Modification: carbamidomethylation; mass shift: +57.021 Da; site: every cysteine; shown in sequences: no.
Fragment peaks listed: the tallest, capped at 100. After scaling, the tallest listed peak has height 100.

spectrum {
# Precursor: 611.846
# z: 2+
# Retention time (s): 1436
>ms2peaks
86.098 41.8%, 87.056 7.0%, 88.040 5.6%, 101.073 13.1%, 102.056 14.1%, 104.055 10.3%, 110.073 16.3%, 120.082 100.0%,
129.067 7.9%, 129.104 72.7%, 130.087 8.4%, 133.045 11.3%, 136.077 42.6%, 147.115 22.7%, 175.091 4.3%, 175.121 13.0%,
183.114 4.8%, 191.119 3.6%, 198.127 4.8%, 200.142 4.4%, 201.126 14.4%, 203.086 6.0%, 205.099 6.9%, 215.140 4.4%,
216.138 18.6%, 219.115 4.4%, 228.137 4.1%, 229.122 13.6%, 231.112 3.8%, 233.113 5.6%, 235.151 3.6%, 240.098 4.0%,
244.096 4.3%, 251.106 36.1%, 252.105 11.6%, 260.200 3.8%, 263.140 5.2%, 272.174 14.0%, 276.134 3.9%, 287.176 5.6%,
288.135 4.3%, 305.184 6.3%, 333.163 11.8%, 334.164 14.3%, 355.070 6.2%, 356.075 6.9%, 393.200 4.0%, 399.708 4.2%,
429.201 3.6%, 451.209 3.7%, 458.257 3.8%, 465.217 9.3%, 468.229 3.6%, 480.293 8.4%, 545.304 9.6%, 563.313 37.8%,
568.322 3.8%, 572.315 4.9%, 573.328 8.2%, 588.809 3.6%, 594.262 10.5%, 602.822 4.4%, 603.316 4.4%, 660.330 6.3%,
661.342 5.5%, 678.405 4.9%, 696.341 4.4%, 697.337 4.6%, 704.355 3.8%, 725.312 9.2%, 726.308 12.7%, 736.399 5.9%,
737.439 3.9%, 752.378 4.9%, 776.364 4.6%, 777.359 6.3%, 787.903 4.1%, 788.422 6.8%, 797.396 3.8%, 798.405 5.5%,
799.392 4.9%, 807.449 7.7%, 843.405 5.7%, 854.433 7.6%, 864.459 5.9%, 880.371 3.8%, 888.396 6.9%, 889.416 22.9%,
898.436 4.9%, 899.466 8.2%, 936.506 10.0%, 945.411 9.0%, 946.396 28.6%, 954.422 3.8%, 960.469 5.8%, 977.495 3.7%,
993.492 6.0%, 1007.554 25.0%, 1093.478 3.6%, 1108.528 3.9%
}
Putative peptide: SKAEEVVSFVK [0.99]
Calculated monoisotopic mass: 1221.6605 Da | Explained intensity: 31% | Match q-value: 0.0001 | From protein: FUN14 domain-containing protein 2 (FUNDC2, Q9BWH2) | Taxon: Homo sapiens | Neutral mass: 1221.677 Da
Assigned peaks: 147.115 is y1, 678.405 is y6, 807.449 is y7, 936.506 is y8, 1007.554 is y9, 568.322 is y10++, 216.138 is b2, 287.176 is b3, 977.495 is b9, 129.104 is y1-H2O, 130.087 is y1-NH3, 198.127 is b2-H2O, 960.469 is b9-NH3, 602.822 is parent-H2O++, 603.316 is parent-NH3++, 429.201 is internal AEEV, 102.056 is imm E, 120.082 is imm F

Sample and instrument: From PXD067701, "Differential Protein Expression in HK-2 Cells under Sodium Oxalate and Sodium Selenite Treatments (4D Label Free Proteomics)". Derived from Homo sapiens. Recorded for this sample: strain: HK-2; material: cells. The peptides result from digestion with trypsin. How were the spectra acquired? On Q Exactive, using HCD.